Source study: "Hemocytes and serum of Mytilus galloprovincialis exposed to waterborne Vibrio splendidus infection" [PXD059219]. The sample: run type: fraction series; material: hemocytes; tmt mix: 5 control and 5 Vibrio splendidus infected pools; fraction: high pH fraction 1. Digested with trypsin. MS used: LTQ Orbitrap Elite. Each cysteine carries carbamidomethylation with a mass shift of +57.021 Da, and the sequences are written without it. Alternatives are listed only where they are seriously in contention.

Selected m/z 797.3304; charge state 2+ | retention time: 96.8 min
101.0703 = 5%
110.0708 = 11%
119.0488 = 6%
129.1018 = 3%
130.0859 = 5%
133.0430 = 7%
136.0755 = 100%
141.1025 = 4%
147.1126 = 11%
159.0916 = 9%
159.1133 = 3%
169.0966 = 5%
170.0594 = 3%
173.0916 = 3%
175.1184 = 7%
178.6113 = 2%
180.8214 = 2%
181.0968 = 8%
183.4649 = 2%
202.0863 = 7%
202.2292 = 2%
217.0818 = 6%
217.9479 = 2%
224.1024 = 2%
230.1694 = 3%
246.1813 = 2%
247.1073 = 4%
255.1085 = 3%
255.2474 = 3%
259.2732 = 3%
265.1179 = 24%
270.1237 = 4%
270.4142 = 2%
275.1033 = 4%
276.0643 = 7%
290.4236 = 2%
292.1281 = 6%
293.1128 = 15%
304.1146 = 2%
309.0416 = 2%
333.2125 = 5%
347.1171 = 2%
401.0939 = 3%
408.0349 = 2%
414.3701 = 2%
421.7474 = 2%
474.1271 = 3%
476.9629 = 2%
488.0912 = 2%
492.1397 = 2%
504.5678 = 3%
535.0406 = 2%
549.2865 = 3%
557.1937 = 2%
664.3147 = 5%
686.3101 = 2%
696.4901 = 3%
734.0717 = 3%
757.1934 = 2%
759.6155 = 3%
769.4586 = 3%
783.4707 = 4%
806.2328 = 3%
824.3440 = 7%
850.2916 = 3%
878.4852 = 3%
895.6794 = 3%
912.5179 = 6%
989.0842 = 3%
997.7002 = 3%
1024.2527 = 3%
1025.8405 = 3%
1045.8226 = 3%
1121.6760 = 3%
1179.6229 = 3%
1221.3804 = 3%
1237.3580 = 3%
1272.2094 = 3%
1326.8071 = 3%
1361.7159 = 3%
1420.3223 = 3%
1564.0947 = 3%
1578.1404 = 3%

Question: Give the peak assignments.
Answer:
| m/z | ion |
|---|---|
| 136.08 | immonium Y |
| 265.12 | a2 |
| 293.11 | b2 |
| 147.11 | y1 |
| 159.09 | immonium W |
| 824.34 | y7 |
| 133.04 | immonium C(cam) |
| 276.06 | int CD |
| 217.08 | int DT |
| 292.13 | int YQ |
| 333.21 | y3 |
| 130.09 | y1-NH3 |
| 101.07 | immonium Q |
| 664.31 | y6 |
| 275.10 | b2-H2O |
| 549.29 | y5 |
| 129.10 | y1-H2O |
| 492.14 | int CDTD |
| 304.11 | int TDS |
| 246.18 | y2 |
| 347.12 | int WC |

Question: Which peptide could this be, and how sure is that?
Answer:
- YEYQWCDTDSVK - 0.99

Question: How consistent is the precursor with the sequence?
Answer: Calculation gives m/z 797.3299, hence an error of +0.6 ppm.